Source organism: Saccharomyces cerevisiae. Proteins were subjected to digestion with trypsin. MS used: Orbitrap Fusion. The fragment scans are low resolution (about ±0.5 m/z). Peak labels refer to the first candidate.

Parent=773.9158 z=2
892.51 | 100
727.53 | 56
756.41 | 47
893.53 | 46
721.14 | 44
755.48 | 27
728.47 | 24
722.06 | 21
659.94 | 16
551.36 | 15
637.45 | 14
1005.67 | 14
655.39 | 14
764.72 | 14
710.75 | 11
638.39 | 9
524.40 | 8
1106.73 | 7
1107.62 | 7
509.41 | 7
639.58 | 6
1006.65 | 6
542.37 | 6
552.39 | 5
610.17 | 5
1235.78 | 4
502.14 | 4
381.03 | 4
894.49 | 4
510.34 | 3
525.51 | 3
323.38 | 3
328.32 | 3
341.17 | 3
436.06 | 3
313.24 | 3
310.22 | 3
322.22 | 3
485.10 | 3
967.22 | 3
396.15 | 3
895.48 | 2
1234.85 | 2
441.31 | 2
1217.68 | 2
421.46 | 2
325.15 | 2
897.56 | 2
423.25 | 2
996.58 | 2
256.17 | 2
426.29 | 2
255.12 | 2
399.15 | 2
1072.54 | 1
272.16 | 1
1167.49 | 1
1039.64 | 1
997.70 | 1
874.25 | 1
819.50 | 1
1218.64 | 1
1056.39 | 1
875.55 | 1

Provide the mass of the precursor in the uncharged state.
That works out to 1545.817 Da: (m/z − 1.00728) × 2.

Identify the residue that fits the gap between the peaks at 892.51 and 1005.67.
Gap: 113.16 | Match: leucine or isoleucine (L/I) | Residue mass: 113.08

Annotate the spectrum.
b3 = 313.24, y2 = 322.22, b4-H2O = 423.25, b4 = 441.31, b5-H2O = 524.40, b5-H2O isotope = 525.51, b5 = 542.37, y4 = 551.36, y4 isotope = 552.39, b6-H2O = 637.45, b6 = 655.39, parent-H2O 2+ = 764.72, y7 = 892.51, y7 isotope = 893.53, b9 = 996.58, b9 isotope = 997.70, y8 = 1005.67, y8 isotope = 1006.65, y9 = 1106.73, y10 = 1234.85

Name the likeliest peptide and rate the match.
* LAQQTIPEDTKFR [0.99]

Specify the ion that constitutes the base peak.
What appears at m/z 892.51 is y7, namely the last 7 residues (PEDTKFR), charge 1+.

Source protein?
Small ribosomal subunit protein uS5m (MRPS5, P33759), residues 35 to 47.

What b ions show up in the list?
b3, b4, b5, b6 and b9.